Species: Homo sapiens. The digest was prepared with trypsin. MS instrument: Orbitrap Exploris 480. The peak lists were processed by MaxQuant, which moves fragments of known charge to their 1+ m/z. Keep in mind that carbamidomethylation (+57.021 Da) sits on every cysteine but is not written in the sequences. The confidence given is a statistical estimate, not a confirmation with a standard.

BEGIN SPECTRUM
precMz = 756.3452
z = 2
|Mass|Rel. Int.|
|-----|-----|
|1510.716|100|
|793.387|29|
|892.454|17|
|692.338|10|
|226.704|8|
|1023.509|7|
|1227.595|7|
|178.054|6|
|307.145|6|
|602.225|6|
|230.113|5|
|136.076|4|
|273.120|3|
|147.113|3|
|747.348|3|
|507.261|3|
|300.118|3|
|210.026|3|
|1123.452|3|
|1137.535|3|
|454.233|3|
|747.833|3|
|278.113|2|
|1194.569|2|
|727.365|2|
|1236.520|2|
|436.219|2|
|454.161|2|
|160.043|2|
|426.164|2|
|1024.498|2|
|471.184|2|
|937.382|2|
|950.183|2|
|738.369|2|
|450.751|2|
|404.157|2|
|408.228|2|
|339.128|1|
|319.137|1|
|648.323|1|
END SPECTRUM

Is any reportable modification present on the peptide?
Modifications to report: none.

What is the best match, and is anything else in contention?
ESTGNMVTGQTVCK, probability 99%

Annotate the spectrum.
| m/z | ion |
|---|---|
| 147.113 | y1 |
| 307.145 | y2 |
| 507.261 | y4 |
| 692.338 | y6 |
| 793.387 | y7 |
| 892.454 | y8 |
| 1023.509 | y9 |
| 1137.535 | y10 |
| 1194.569 | y11 |
| 300.118 | b3-H2O |
| 471.184 | b5-H2O |
| 602.225 | b6-H2O |
| 747.348 | precursor-H2O 2+ |
| 747.833 | precursor-NH3 2+ |
| 273.120 | TGN internal |
| 404.157 | TGNM internal |

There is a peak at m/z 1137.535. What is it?
The ion y10 accounts for m/z 1137.535: the last 10 residues (NMVTGQTVCK), charge 1+.

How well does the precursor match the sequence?
Referenced to the computed m/z of 756.3451, the error is +0.2 ppm.

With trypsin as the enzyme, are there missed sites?
There are none.

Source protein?
Condensin complex subunit 1 (NCAPD2, Q15021), residues 584 to 597.